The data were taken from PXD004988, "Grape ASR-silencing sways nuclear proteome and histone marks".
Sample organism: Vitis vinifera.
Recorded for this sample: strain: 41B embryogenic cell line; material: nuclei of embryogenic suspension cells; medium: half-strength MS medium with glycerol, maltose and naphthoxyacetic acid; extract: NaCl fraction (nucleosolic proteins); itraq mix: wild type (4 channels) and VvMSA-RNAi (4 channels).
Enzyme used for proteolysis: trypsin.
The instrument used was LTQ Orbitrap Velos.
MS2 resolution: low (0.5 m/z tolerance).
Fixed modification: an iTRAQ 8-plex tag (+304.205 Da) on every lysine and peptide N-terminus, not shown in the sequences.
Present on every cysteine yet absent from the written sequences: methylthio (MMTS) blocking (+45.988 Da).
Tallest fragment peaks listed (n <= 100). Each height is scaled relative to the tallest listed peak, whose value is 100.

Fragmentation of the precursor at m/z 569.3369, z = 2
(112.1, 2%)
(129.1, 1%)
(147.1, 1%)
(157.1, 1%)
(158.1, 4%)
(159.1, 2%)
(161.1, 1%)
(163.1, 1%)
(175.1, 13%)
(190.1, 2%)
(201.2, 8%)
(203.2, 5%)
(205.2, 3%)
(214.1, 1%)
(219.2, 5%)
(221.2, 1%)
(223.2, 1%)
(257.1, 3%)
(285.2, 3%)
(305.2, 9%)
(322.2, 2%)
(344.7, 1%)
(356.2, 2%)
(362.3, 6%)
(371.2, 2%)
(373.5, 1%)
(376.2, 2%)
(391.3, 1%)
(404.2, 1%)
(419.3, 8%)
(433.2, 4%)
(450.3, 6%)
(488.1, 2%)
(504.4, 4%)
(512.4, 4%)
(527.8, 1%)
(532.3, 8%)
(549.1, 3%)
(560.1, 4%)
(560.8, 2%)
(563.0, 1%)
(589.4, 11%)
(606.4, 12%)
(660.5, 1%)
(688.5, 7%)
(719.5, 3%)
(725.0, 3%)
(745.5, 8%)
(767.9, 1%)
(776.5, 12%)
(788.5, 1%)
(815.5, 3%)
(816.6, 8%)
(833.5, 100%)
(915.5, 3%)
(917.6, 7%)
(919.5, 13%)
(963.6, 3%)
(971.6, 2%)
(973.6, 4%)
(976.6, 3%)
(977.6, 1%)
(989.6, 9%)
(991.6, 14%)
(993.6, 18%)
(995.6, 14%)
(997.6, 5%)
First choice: GGIGVGAFR - very high
Modified residues: only the fixed ones
Molecular formula: C44[13C]7H84N15[15N]O13
Calculated monoisotopic mass: 1136.6609 Da
Precursor mass error: -1.4 ppm
Intensity explained: 30%
Backbone bonds with an ion: 8 of 8
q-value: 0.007
Order not shown by the fragments: none
Assignments: 175.1 y1, 606.4 y6, 776.5 y8, 589.4 b4, 305.2 y2-NH3, 816.6 b7, 745.5 b6, 419.3 b2, 688.5 b5, 362.3 b1, 450.3 y4, 504.4 a3, 433.2 y4-NH3, 158.1 y1-NH3, 719.5 y7, 963.6 b8, 322.2 y2